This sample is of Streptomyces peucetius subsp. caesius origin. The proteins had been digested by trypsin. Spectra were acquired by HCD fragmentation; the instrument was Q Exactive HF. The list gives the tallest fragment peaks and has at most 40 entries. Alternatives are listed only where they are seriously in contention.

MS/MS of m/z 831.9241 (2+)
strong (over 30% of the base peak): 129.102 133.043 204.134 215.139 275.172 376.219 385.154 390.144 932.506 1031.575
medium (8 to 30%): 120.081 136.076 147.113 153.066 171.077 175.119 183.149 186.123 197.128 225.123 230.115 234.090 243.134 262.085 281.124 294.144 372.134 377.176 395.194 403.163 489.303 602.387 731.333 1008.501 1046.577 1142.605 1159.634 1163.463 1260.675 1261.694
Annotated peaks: 147.11 is y1, 204.13 is y2, 275.17 is y3, 376.22 is y4, 489.30 is y5, 602.39 is y6, 932.51 is y9, 1031.58 is y10, 1159.63 is y11, 1260.68 is y12, 243.13 is b2, 403.16 is b3, 731.33 is b6, 129.10 is y1-H2O, 186.12 is y2-H2O, 1142.61 is y11-NH3, 225.12 is b2-H2O, 385.15 is b3-H2O, 215.14 is a2, 230.12 is internal TQ, 234.09 is internal C(cam)T-CO, 262.09 is internal C(cam)T, 372.13 is internal C(cam)TQ-H2O, 390.14 is internal C(cam)TQ, 133.04 is immonium C(cam)
Assignment: ELC(cam)TQVTNDLLTAGK
Estimated probability: 99%
Chemical formula: C69H119N19O26S
Calculated monoisotopic mass: 1661.8294 Da
Explained intensity: 76%
Protein: RNA helicase (OGH68_24125, A0ABY6IEF9)
Order taken from the database: E1-L2, T7-D9